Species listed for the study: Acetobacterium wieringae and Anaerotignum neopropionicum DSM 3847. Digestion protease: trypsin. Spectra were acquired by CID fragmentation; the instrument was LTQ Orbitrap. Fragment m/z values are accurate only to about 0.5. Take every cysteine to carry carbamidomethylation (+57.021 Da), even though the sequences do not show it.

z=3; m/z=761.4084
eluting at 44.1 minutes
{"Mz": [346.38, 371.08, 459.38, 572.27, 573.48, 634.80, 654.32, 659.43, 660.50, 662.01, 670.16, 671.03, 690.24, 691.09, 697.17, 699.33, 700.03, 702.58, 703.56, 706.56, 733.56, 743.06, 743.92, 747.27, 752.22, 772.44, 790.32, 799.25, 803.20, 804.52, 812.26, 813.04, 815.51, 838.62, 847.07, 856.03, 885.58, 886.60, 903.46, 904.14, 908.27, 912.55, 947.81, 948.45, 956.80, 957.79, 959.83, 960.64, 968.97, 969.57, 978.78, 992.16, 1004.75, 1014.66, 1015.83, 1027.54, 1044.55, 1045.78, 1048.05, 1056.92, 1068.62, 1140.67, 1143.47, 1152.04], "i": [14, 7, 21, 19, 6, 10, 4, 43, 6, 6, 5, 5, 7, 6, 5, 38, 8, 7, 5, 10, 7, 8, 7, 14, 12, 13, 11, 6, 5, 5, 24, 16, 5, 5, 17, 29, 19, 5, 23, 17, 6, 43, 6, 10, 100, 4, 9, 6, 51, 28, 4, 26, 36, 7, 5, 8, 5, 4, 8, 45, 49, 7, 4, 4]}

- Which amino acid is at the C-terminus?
  Lysine, symbol K.

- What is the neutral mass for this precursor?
  2281.203 Da, where the mass equals 3 times (m/z − 1.00728).

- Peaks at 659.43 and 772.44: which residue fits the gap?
  The separation is 113.01, consistent with leucine or isoleucine (L/I) at residue mass 113.08.

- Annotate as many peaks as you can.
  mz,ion
346.38,y3 +AQK
459.38,y4 +I
572.27,y5 +L
659.43,y6 +S
772.44,y7 +I
885.58,y8 +I
1014.66,y9 +E
908.27,y16^2
956.80,y17^2 +P
992.16,y18^2 +A
1056.92,y19^2 +E
371.08,b4
654.32,b7 +PGE
634.80,b12^2
699.33,b13^2 +E
812.26,b15^2 +II
856.03,b16^2 +S
912.55,b17^2 +L
968.97,b18^2 +I
1004.75,b19^2 +A
1068.62,b20^2 +Q
706.56,y12-H2O^2
847.07,b16-H2O^2
903.46,b17-H2O^2
660.50,y6 13C
886.60,y8 13C
1015.83,y9 13C

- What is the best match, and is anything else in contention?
  AVEAPGEAKNDWEIISLIAQK (prob. 0.99)

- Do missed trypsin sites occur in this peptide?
  1, located after K9.

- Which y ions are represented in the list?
  y3, y4, y5, y6, y7, y8, y9, y16, y17, y18 and y19.